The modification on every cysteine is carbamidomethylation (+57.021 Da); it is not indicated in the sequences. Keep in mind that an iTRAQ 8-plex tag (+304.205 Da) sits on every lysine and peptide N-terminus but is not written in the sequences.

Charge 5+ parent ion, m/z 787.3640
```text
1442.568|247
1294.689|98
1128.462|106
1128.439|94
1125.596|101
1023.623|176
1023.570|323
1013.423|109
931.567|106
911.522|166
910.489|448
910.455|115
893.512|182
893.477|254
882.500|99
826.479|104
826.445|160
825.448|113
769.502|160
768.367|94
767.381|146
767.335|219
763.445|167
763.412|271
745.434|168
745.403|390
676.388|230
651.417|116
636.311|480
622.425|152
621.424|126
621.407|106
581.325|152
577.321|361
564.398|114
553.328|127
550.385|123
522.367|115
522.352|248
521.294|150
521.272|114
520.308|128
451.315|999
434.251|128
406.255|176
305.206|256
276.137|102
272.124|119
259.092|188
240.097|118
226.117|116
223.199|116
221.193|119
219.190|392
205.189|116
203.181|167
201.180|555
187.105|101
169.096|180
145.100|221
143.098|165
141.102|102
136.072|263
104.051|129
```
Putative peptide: TN[Deamidated]DMMDDENALLQQALAMSMDDPAINQEAK
How sure: 85%
PTMs: deamidation on N2; Monoisotopic mass: 3931.8409 Da; Explained intensity: 23%; Cleavages seen: 9 of 29; Observed mass: 3931.784 Da
Peak annotations: imm(M) 104.051; b1 406.255; y1 451.315; b2 521.294; y2 522.352; b3 636.311; y5 893.512; b6 1013.423; b7 1128.439; b10 1442.568

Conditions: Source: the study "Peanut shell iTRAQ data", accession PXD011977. Sampled organism(s): Arachis hypogaea. Experimental condition: run type: fraction series; material: shell; extract: high-pH reversed-phase peptide fraction; itraq channels: mixed treatment conditions. Digestion protease: trypsin. The data come from TripleTOF 5600.